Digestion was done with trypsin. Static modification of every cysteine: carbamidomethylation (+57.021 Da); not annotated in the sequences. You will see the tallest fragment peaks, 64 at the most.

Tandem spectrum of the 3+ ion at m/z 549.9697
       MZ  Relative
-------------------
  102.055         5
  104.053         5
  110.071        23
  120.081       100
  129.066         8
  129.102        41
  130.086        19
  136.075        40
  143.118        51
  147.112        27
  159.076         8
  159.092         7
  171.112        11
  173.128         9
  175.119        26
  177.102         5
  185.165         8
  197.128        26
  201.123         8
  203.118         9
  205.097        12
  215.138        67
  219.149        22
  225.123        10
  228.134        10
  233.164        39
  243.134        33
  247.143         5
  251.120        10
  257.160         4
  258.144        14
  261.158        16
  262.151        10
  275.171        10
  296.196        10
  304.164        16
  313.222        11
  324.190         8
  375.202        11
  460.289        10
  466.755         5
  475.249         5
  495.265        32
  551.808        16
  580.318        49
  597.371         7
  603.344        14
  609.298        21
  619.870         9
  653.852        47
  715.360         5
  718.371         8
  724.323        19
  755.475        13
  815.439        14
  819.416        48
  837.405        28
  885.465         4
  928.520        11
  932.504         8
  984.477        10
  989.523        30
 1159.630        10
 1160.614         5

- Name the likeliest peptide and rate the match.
  ELVFGLGITDKAEQK
Confidence: secure

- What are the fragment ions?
    102.055 a(1)
  120.081 imm(F)
  129.102 y(1)-H2O
  130.086 y(1)-NH3
  143.118 internal GL-CO
  147.112 y(1)
  171.112 internal GL
  177.102 internal FG-CO
  205.097 internal FG
  215.138 a(2)
  219.149 internal VF-CO
  225.123 b(2)-H2O
  228.134 internal GLG
  243.134 b(2)
  247.143 internal VF
  257.160 y(2)-H2O
  258.144 y(2)-NH3
  275.171 y(2)
  304.164 internal VFG
  324.190 b(3)-H2O
  375.202 internal FGLG
  466.755 y(8) 2+
  475.249 y(4)
  495.265 y(9) 2+
  551.808 y(10) 2+
  580.318 y(11) 2+
  603.344 y(5)
  653.852 y(12) 2+
  718.371 y(6)
  819.416 y(7)
  932.504 y(8)
  989.523 y(9)
  1159.630 y(11)